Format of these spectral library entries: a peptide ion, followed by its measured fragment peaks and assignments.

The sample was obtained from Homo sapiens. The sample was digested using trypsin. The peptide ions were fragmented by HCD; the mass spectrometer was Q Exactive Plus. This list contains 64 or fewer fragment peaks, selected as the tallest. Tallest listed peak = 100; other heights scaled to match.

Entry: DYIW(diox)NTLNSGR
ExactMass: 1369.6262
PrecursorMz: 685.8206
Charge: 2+
moz: [101.071, 110.072, 112.087, 120.081, 129.102, 130.065, 130.086, 131.118, 136.076, 141.102, 143.118, 147.113, 158.092, 159.092, 173.129, 174.055, 175.087, 175.119, 183.149, 187.144, 191.082, 197.129, 211.144, 215.139, 216.098, 232.140, 249.160, 251.103, 267.096, 267.117, 279.097, 293.077, 294.180, 295.111, 311.087, 319.173, 332.160, 392.181, 408.196, 416.191, 433.216, 546.300, 614.880, 637.320, 647.348, 743.381, 744.368, 761.390, 808.434, 850.442, 930.447, 944.416, 945.425, 946.442, 947.468, 961.448, 962.437, 964.469, 973.585, 978.456, 979.459, 1043.558, 1077.556, 1092.544]
height: [5, 9, 5, 16, 33, 23, 7, 7, 21, 5, 5, 13, 6, 15, 5, 6, 8, 25, 8, 12, 5, 5, 6, 16, 5, 12, 5, 100, 7, 10, 59, 16, 11, 5, 5, 17, 6, 5, 6, 9, 34, 31, 42, 6, 42, 9, 20, 90, 5, 6, 6, 5, 8, 7, 23, 12, 21, 19, 9, 8, 42, 8, 10, 16]
assignment: [null, null, "R-NH3 immonium", null, null, null, null, null, "Y immonium", null, null, null, "y1-NH3", "W immonium", null, null, null, "y1", null, "internal TL-CO", null, "internal TL-H2O", null, "internal TL", "internal NT", "y2", null, "a2", null, null, "b2", null, null, null, null, "y3", "internal IW(diox)", "b3", null, "y4-NH3", "y4", "y5", null, null, "y6", "y7-H2O", "y7-NH3", "y7", null, null, null, null, null, null, null, "y8-H2O", "y8-NH3", null, null, null, "y8", null, null, "y9"]
Reliability: probable, 90%

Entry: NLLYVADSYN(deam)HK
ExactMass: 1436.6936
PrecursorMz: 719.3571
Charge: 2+
moz: [101.071, 102.056, 110.072, 120.081, 129.102, 130.086, 136.076, 141.102, 147.113, 155.118, 156.077, 174.087, 175.119, 182.045, 183.113, 183.149, 185.165, 191.118, 200.140, 202.082, 219.113, 225.099, 226.119, 228.135, 249.160, 253.093, 254.075, 266.162, 271.104, 277.154, 282.182, 284.172, 289.114, 313.224, 323.207, 324.190, 341.219, 370.174, 381.187, 399.200, 525.316, 631.283, 634.343, 649.296, 657.307, 661.374, 763.384, 764.321, 789.423, 817.347, 835.359, 839.489, 903.510, 916.419, 934.425, 949.461, 1006.486, 1048.620, 1049.619, 1077.523, 1079.482, 1097.494, 1210.573, 1221.580]
height: [7, 8, 31, 54, 33, 14, 35, 6, 25, 9, 12, 7, 17, 6, 16, 10, 9, 16, 100, 34, 17, 9, 6, 70, 14, 18, 6, 26, 47, 14, 13, 83, 7, 7, 9, 6, 66, 9, 10, 15, 12, 10, 12, 10, 7, 7, 12, 8, 11, 15, 18, 6, 8, 12, 16, 9, 24, 16, 41, 10, 13, 17, 8, 14]
assignment: [null, null, "H immonium", null, "y1-H2O", "y1-NH3", "Y immonium", null, "y1", null, null, null, null, null, null, null, null, null, "a2", null, null, "internal N(deam)H-CO", null, "b2", "internal LY-CO", "internal N(deam)H", null, "y2-H2O", null, "internal LY", null, "y2", null, "a3", "b3-H2O", "b3-NH3", "b3", null, "y3-H2O", "y3", null, "y5-H2O", null, "y5", null, null, null, "y6", null, "y7-H2O", "y7", null, null, "y8-H2O", "y8", null, null, null, null, null, "y9-H2O", "y9", "y10", null]
Reliability: secure, 99%